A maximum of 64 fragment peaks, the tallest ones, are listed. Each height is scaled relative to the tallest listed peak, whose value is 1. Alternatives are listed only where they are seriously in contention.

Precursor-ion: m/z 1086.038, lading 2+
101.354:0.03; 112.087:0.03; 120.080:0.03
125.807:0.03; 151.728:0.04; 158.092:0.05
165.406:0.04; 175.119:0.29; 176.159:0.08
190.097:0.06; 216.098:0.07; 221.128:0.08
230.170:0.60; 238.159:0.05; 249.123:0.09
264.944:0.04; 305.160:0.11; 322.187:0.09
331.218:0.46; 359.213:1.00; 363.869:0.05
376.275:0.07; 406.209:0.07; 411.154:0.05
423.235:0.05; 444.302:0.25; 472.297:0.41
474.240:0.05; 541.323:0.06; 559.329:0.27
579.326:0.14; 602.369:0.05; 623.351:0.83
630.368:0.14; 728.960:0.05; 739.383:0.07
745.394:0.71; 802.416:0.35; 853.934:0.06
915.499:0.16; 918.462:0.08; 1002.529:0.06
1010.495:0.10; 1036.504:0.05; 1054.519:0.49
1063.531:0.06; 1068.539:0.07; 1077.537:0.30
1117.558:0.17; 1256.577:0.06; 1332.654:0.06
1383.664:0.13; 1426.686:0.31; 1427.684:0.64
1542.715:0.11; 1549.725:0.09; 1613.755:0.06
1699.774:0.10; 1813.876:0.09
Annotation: y1 +R 175.119, y2 +F 322.187, y3 +T 423.235, y5 +TV 623.351, y9 1054.519, y11 +SD 1256.577, y13 +GL 1426.686, y16 +SAD 1699.774, b1 +[TMT6plex]-E 359.213, b2 +I 472.297, b3 +S 559.329, b4 +A 630.368, b5 +D 745.394, b6 +G 802.416, b7 +L 915.499, b8 +S 1002.529, b9 +D 1117.558, b11 +SQ 1332.654, y1-NH3 158.092, y2-NH3 305.160, y3-NH3 406.209, y9-H2O 1036.504, b3-H2O 541.323, a1 331.218, a2 444.302, a4 602.369, SQ internal 216.098, TF-CO internal 221.128, TF internal 249.123, imm(R-NH3) 112.087, imm(F) 120.080, whole tag 230.170
Candidates:
1. [TMT6plex]-EISADGLSDSQTDTVTFR (0.99)
PTMs: a TMT 6/10/11-plex tag on the N-terminus; Chemical formula: C88[13C]4H148N23[15N]O36; Intensity explained: 74%; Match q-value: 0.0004; From protein: Sad1 and UNC84 domain containing 1 (SUN1, A0A8C0QQ82); Residues: 553-570; Taxon: Canis lupus; Neutral mass: 2170.061 Da

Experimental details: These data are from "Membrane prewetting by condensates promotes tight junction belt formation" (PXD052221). This sample is of Canis lupus familiaris origin. Sample details: strain: MDCK-II. The proteins underwent trypsin digestion. The peptides were measured on Orbitrap Fusion Lumos.